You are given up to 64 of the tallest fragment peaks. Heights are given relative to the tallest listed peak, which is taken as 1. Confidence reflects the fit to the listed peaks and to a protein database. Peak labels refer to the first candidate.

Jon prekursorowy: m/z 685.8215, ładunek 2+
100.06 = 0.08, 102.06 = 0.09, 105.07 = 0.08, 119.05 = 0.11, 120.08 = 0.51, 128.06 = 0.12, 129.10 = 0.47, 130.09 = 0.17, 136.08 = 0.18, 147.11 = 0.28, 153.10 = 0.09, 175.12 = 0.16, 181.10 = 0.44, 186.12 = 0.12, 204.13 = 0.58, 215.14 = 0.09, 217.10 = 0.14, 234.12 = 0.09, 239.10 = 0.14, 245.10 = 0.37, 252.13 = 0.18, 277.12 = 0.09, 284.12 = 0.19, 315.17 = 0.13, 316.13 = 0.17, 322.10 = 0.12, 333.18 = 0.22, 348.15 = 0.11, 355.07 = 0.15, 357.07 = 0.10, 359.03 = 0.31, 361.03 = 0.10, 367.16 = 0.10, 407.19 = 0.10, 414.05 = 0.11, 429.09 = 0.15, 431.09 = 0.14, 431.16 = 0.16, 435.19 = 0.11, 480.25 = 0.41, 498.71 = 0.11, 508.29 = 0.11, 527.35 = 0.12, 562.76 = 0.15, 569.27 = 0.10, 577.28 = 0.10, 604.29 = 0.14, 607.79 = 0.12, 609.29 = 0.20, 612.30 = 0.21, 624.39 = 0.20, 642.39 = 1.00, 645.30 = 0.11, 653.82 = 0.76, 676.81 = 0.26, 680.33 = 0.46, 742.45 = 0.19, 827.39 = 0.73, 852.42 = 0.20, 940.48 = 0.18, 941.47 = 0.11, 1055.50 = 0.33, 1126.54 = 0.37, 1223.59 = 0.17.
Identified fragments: 147.11 y1 +K, 204.13 y2 +G, 333.18 y3 +E, 480.25 y4 +F, 609.29 y5 +E, 680.33 y6 +A, 827.39 y7 +F, 940.48 y8 +L, 1055.50 y9 +D, 1126.54 y10 +A, 1223.59 y11 +P, 612.30 y11²⁺, 245.10 b2 +M[Oxidation]P, 316.13 b3 +A, 431.16 b4 +D, 129.10 y1-H2O, 130.09 y1-NH3, 186.12 y2-H2O, 315.17 y3-H2O, 181.10 b2-CH4SO, 252.13 b3-CH4SO, 367.16 b4-CH4SO, 217.10 a2, 653.82 precursor-CH4SO²⁺, 676.81 precursor-H2O²⁺, 277.12 int. EF, 284.12 int. PAD, 348.15 int. FAE, 102.06 imm. E, 120.08 imm. F
Likeliest peptide: M[Oxidation]PADLFAEFEGK
Match probability: 99%
Molecular formula: C62H91N13O20S | Theoretical neutral mass: 1369.6224 Da | Source protein: 2-oxoglutarate dehydrogenase E1 component (sucA, A0AAW9D6F2) | Location: 277-288 | Organism: Burkholderia thailandensis | Stretches of unproven order: none

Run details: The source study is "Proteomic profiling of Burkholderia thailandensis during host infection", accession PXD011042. Organisms in this study: Homo sapiens and Burkholderia thailandensis. The study applies BONCAT labelling (azidonorleucine incorporated through an engineered methionyl-tRNA synthetase, then biotin click chemistry and streptavidin enrichment) to Burkholderia thailandensis. It profiles the bacterial proteome during infection of A549 human lung epithelial cells and compares it with bacterial monoculture in LB. Input lysates and enriched eluates were analysed, with three biological replicates per condition for the quantitative comparison. Experimental condition: extract: total lysate (input); fraction: gel band 10. The proteins underwent trypsin digestion. Instrument | Q Exactive.